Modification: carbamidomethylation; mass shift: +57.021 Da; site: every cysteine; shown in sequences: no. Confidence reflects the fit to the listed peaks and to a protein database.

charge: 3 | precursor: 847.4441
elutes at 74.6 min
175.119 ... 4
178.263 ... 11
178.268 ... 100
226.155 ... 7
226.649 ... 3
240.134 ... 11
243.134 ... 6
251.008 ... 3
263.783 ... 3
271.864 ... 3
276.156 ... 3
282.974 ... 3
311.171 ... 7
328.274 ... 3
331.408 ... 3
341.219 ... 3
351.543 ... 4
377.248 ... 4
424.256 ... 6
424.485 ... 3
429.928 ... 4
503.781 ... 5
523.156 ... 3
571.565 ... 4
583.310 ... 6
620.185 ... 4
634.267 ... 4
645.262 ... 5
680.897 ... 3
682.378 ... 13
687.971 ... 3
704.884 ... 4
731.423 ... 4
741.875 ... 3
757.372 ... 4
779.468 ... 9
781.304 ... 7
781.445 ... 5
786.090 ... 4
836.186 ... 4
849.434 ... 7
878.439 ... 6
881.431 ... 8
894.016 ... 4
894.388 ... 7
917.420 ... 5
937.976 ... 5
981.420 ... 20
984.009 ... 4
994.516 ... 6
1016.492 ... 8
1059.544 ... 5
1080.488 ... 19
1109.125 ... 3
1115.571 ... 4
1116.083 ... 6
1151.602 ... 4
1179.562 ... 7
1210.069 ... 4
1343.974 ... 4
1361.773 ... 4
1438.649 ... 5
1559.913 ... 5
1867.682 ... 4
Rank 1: [Gln->pyro-Glu]-QKALELLPKVEEVVSLM[Oxidation]NEDEK, confident
Intensity explained: 38%
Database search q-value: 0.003
Measured neutral mass: 2539.310 Da
Order not shown by the fragments: Q1-K2, P8-E12, N18-D20, E21-K22
Fragment matches: 276.156 = y2; 634.267 = y5; 781.304 = y6; 894.388 = y7; 981.420 = y8; 1080.488 = y9; 1179.562 = y10; 881.431 = y15(2+); 937.976 = y16(2+); 994.516 = y17(2+); 1115.571 = y19(2+); 240.134 = b2; 311.171 = b3; 424.256 = b4; 779.468 = b7; 1361.773 = b12; 1559.913 = b14; 917.420 = y8-CH4SO; 1016.492 = y9-CH4SO; 849.434 = y15-CH4SO(2+); 583.310 = int(PKVEE); 682.378 = int(PKVEEV)

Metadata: The sample under study is from Homo sapiens. Crosslinking mass spectrometry was used to map how the IKKbeta kinase docks to a peptide from the disordered C-terminal region of IkBalpha that carries a YDDX motif. Monomeric IKKbeta mixed with the IkB peptide was crosslinked with either EDC or BS3, in replicates. The sample: material: recombinant IKKbeta with IkBalpha peptide. Digestion of the proteins employed trypsin. Instrument for these spectra: Orbitrap Fusion Lumos.